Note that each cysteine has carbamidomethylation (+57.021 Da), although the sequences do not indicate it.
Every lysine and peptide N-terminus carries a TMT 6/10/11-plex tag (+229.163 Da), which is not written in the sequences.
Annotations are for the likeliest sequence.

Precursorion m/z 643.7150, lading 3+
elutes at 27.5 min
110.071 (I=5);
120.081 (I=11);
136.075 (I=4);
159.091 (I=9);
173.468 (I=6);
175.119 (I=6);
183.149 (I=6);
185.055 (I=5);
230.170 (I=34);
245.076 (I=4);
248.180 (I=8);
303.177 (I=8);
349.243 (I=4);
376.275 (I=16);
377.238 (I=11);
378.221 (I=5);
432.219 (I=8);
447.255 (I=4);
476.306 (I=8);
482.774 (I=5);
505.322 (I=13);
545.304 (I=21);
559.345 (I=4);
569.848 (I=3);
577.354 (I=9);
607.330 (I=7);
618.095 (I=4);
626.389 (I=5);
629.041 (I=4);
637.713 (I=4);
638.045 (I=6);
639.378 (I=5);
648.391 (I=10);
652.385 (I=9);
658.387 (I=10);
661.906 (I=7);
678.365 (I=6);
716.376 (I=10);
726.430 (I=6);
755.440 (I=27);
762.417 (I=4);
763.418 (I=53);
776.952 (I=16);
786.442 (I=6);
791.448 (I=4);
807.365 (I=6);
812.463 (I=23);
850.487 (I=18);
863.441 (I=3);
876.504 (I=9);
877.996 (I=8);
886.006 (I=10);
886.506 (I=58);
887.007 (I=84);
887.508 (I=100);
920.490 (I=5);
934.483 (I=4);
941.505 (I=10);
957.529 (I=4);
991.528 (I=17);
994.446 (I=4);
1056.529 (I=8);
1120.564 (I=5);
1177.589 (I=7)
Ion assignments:
- y1, 376.275
- y2, 505.322
- y3, 652.385
- y5^2, 569.848
- y6^2, 626.389
- y7^2, 661.906
- y8^2, 726.430
- y9^2, 776.952
- b1, 377.238
- b3, 607.330
- b4, 678.365
- b5, 791.448
- b6, 920.490
- b7^2, 639.378
- a1, 349.243
- prec-18^3, 637.713
- prec-17^3, 638.045
- Imm-F, 120.081
- tag ion, 230.170
Top candidate: FTEAIEKFEK
Confidence: very high, 99%
Runners-up: n/a
Modified residues: only the fixed ones; Formula: C82[13C]12H148N15[15N]3O24; Calculated monoisotopic mass: 1928.1228 Da; Cleavages seen: 9 of 9; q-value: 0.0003; Protein match: Mitochondrial import receptor subunit-like protein (CTHT_0062880, G0SE88); Protein's organism: Chaetomium thermophilum; Neutral mass: 1928.123 Da

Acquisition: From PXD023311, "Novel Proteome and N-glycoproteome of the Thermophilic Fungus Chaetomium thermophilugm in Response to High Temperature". Taxon: Thermochaetoides thermophila. Sample details: strain: CGMCC 3.17990; material: mycelium; medium: CCM medium; time: 3 days growth; temperature: 30, 50 and 55 °C mixed in one TMT set; fraction: 6. Proteolysis: trypsin. MS instrument: Q Exactive Plus | fragmentation: HCD.